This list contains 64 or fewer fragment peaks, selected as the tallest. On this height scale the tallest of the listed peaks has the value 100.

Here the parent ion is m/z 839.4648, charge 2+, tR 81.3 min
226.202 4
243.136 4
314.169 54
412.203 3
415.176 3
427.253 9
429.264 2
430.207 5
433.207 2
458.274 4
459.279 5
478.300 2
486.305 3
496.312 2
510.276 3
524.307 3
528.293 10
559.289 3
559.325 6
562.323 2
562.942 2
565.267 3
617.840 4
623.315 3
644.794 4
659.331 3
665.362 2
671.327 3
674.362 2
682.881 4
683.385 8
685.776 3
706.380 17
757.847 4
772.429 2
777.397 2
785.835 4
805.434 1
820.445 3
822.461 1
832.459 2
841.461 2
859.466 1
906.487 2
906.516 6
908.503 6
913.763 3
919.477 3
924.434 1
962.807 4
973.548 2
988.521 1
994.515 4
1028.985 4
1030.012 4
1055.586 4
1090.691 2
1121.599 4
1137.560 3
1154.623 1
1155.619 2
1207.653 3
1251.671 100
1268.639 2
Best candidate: ALEIPTFSIFTPSVR
How sure: 99%
Modified residues: none | Formula: C79H124N18O22 | Mass error: +0.8 ppm | Intensity explained: 59% | Protein match: Heptosyltransferase-2 (SAMN05444388_105265, A0A1M5P7M6) | Protein positions: 277-291 | Observed mass: 1676.915 Da
Ion assignments:
1251.671 y11
314.169 b3
706.380 y6
427.253 b4
559.325 y5
906.516 y8
682.881 y12^2+
458.274 y4
243.136 int(LE)
524.307 b5
674.362 y12-NH3^2+
433.207 int(PTFS)
841.461 b8-H2O
772.429 b7
496.312 a5
1154.623 y10
859.466 b8

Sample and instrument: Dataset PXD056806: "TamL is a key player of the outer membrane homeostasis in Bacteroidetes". Sample from Flavobacterium johnsoniae. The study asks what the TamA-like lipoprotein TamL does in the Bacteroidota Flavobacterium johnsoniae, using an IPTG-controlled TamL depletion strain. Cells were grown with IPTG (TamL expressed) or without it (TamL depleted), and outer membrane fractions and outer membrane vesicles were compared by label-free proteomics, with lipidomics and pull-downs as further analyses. Conditions of this sample: medium: CYE medium. Proteins were digested with trypsin. Instrument of acquisition: timsTOF Pro.